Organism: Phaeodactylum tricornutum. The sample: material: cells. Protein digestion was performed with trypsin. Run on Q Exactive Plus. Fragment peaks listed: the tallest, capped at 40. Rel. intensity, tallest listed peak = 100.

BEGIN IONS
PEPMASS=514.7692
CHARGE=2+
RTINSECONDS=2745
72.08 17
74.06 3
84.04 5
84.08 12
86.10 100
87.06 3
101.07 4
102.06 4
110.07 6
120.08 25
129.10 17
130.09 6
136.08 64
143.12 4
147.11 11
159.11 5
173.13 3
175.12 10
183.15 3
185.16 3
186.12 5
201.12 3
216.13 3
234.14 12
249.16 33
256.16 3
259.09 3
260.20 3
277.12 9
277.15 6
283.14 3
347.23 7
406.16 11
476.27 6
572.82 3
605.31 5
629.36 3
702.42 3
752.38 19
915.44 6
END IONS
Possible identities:
  LYFEELSK, very high, 99%
Formula: C49H73N9O15; Source protein: Carbamoyl phosphate synthase arginine-specific large chain (PHATRDRAFT_24195, B7GEG8); Residues: 983-990; Taxon: Phaeodactylum tricornutum
Annotated peaks: 84.04 = Imm-E-H2O; 84.08 = Imm-K-NH3; 86.10 = Imm-L/I; 102.06 = Imm-E; 120.08 = Imm-F; 129.10 = y1-H2O+; 130.09 = y1-NH3+; 136.08 = Imm-Y; 147.11 = y1+; 173.13 = internal LS-CO; 201.12 = internal LS; 216.13 = y2-H2O+; 234.14 = y2+; 249.16 = a2+; 259.09 = internal EE; 277.12 = internal FE; 277.15 = b2+; 347.23 = y3+; 406.16 = internal FEE; 476.27 = y4+; 605.31 = y5+; 752.38 = y6+; 915.44 = y7+